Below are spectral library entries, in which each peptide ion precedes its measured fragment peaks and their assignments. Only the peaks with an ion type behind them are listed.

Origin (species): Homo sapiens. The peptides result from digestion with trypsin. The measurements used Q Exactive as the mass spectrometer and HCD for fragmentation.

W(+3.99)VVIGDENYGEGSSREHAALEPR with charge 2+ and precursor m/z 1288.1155
175.119   4 (y1)
255.144   2 (y2-NH3)
272.172   44 (y2)
389.219   3 (b3)
655.331   4 (y12++)
656.380   2 (y6)
793.431   7 (y7)
886.918   8 (y16++)
922.475   2 (y8)
942.434   4 (y17-H2O++)
951.439   51 (y17++)
1000.447   2 (y18-NH3++)
1008.957   3 (y18++)
1143.524   3 (y21++)
1152.521   3 (b21++)
1193.067   3 (y22++)
1279.106   100 (parent-H2O++)
1309.656   5 (y12)
1782.785   3 (b16)
2056.908   2 (y19-NH3)
2286.063   2 (y21)
2304.062   12 (b21)
Probability: 0.90